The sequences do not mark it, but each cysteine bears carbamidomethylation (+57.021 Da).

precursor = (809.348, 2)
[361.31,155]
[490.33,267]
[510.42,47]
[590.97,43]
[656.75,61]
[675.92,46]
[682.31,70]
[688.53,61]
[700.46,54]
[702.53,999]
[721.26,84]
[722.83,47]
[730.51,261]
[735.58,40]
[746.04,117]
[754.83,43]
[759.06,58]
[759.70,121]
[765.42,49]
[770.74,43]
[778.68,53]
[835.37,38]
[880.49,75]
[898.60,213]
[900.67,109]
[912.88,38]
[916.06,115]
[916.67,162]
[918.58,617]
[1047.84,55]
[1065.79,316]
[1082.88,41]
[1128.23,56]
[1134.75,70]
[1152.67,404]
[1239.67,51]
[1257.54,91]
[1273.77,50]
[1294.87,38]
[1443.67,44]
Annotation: {"y3 +SVR": 361.31, "y4 +E": 490.33, "y6 +PD": 702.53, "y8 +DT": 918.58, "y9 +F": 1065.79, "y10 +S": 1152.67, "y12²⁺ +FC": 730.51, "b6": 700.46, "b8 +DT": 916.67, "b11 +PDE": 1257.54, "b13 +SV": 1443.67, "y8-H2O": 900.67, "y10-H2O": 1134.75, "y11-H2O": 1294.87, "b6-H2O": 682.31, "b8-H2O": 898.60, "b11-H2O": 1239.67}
Proposed sequence: GTFCSFDTPDESVR, 0.98
Modifications: only the fixed ones
Calculated mass: 1616.6777 Da
From protein: 4-aminobutyrate aminotransferase, mitochondrial (ABAT, F1MFB7)
Observed mass: 1616.681 Da

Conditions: The sample originates from Bos taurus. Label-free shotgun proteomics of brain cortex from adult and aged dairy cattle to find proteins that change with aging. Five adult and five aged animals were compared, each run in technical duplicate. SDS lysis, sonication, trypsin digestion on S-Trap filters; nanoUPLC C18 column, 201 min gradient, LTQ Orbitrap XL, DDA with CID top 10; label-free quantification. Conditions of this sample: material: brain cortex; health: healthy; treatment: aged (16-24 years). The protease used was trypsin. Ion dissociation was performed by CID. Low-resolution MS/MS; allow 0.5 m/z on fragment masses.